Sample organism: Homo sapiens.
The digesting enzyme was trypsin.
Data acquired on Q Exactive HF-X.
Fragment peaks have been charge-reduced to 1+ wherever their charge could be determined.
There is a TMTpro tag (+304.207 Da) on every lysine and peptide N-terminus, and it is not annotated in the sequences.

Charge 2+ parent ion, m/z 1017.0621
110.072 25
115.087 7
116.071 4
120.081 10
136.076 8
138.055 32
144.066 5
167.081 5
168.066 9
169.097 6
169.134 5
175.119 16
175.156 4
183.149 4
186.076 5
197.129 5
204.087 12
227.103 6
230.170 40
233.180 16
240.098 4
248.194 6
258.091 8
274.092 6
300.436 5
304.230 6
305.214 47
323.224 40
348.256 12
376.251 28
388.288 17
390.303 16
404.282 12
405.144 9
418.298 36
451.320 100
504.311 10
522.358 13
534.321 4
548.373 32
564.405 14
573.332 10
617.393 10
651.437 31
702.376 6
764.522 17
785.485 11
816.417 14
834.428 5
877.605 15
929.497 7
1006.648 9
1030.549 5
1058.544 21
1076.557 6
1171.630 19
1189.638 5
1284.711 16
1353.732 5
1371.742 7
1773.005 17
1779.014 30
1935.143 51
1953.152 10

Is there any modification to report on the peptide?
Yes, it carries phosphorylation on S3.

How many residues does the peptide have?
12 residues in total.

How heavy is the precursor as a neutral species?
2032.110 Da, which is the difference m/z − 1.00728 multiplied by 2.

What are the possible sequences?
{"AQS(ph)ENLELLSLK": 0.99}

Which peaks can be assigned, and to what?
305.214 intact tag, 348.256 a1, 376.251 b1, 451.320 y1, 504.311 b2, 564.405 y2, 573.332 b3-H3PO4, 617.393 y8^2, 651.437 y3, 702.376 b4-H3PO4, 764.522 y4, 816.417 b5-H3PO4, 877.605 y5, 929.497 b6-H3PO4, 1006.648 y6, 1058.544 b7-H3PO4, 1171.630 b8-H3PO4, 1284.711 b9-H3PO4, 1371.742 b10-H3PO4

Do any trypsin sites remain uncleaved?
Zero.

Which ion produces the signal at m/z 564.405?
Peak m/z 564.405 -> y2: the last 2 residues (LK), charge 1+.